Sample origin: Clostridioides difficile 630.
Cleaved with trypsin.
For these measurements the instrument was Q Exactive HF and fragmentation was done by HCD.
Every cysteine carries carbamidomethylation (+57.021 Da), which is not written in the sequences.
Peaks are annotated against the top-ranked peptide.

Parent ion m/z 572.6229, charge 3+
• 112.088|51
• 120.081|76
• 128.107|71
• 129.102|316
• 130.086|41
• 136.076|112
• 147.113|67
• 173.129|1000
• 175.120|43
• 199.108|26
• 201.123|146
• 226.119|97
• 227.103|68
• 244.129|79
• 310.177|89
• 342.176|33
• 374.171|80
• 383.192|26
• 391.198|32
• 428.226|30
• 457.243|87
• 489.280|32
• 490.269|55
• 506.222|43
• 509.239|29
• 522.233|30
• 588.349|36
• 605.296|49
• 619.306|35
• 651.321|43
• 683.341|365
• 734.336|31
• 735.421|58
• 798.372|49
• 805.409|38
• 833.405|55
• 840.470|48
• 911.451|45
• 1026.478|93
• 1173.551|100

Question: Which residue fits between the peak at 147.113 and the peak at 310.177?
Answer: Subtraction gives 163.064, which matches the residue mass of tyrosine (Y) (163.063).

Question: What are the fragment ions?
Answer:
Imm-F	120.081
y1-H2O	129.102
y1-NH3	130.086
Imm-Y	136.076
y1	147.113
a2	173.129
internal-PE-CO	199.108
b2	201.123
internal-PE	227.103
internal-DK	244.129
y2	310.177
y5(2+)	342.176
internal-PEF	374.171
internal-DKF	391.198
y3	457.243
internal-VDKF	490.269
internal-DKFD	506.222
y10(2+)	651.321
y5	683.341
y6	798.372
b7	805.409
y7	911.451
y8	1026.478
y9	1173.551

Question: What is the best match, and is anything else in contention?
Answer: SIVDKFDIDPEFYK
Certainty: 0.99

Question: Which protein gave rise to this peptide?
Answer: Lon protease (lon, Q180E4), residues 654 to 667.

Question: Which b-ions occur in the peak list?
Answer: b2 and b7.